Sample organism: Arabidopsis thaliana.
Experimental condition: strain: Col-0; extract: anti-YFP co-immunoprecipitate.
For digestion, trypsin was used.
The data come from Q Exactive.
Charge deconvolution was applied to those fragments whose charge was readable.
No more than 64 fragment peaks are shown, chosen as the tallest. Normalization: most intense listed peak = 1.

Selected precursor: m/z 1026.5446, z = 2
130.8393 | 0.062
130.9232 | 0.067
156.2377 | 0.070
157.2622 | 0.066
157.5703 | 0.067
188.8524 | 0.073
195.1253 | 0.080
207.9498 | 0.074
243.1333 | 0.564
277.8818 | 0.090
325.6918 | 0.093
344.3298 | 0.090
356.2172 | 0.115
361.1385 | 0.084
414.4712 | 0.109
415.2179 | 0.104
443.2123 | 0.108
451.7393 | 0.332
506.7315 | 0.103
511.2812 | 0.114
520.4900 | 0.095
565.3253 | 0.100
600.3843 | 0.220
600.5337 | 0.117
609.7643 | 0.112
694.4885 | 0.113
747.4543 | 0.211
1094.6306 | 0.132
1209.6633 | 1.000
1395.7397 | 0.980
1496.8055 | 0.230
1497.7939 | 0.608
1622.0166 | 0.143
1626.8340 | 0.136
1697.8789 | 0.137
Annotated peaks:
- y5+, 600.3843
- y6+ +F, 747.4543
- y9+ +SFL, 1094.6306
- y10+ +D, 1209.6633
- y11+ +W, 1395.7397
- y12+ +T, 1496.8055
- b2+ +IE, 243.1333
- b3+ +I, 356.2172
- internal IAET, 415.2179
- internal EIAE, 443.2123
Sequence: IEIAETWDSFLFAQIIR (99%)
PTMs: none
Chemical formula: C97H146N22O27
Calculated mass: 2051.0728 Da
Error: +0.9 ppm
Protein: Protein TIC 214 (TIC214, P56785)
Protein's organism: Arabidopsis thaliana